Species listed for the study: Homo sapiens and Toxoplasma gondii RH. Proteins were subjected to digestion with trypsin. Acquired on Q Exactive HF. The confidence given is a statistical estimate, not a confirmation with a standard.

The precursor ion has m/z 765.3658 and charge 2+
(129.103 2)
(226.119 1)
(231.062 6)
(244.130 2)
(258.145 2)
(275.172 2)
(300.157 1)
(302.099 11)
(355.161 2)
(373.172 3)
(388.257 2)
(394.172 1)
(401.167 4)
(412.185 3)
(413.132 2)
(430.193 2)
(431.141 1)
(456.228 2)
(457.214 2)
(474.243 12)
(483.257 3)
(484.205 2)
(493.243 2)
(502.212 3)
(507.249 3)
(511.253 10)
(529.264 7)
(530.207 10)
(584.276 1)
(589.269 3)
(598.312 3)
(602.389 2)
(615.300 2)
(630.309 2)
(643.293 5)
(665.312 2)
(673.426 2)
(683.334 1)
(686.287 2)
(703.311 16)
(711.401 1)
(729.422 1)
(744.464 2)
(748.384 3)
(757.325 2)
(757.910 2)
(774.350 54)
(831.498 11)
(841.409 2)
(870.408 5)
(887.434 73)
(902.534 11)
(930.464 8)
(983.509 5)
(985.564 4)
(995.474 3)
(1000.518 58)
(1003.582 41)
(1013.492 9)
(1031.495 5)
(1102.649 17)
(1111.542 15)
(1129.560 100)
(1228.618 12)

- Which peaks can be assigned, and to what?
  231.062 b2
300.157 int AVE
302.099 b3
373.172 a4
401.167 b4
456.228 y4-H2O
457.214 y4-NH3
474.243 y4
502.212 a5
530.207 b5
589.269 y5
615.300 a6
643.293 b6
686.287 y6-NH3
703.311 y6
757.325 y7-NH3
774.350 y7
870.408 y8-NH3
887.434 y8
1000.518 y9
1111.542 y10-H2O
1129.560 y10
1228.618 y11

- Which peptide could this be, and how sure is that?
  N[Deamidated]DAVEIIANDQGNR
Chance of being right: 0.99